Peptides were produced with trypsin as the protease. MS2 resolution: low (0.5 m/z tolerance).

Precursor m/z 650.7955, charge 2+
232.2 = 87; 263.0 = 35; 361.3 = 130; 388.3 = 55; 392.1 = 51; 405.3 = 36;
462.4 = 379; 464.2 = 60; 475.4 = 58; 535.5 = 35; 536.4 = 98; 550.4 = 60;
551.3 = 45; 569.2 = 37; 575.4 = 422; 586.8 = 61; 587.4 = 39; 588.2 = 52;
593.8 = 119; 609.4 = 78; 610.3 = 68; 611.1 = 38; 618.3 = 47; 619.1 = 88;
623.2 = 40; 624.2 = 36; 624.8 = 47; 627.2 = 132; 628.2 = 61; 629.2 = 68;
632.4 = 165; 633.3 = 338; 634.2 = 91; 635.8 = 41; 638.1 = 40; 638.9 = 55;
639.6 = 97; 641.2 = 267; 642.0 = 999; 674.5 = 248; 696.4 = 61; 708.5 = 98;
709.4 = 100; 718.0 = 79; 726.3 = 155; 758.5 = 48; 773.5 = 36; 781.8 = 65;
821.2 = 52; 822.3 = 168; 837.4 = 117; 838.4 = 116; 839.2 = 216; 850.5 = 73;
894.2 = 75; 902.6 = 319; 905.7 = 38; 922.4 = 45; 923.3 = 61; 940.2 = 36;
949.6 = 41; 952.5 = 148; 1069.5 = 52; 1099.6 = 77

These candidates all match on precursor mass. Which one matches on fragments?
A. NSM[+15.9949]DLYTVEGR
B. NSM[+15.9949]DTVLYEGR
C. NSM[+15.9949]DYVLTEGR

(C)

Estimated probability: 99%
Fragment assignments: 232.2 [y2+], 361.3 [y3+], 462.4 [y4+], 464.2 [b4+], 550.4 [y9++], 575.4 [y5+], 593.8 [y10++], 627.2 [b5+], 628.2 [b5+ 13C], 642.0 [p-H2O++], 674.5 [y6+], 726.3 [b6+], 822.3 [b7-NH3+], 837.4 [y7+], 922.4 [b8-H2O+], 923.3 [b8-NH3+], 952.5 [y8+], 1069.5 [b9+], 1099.6 [y9+]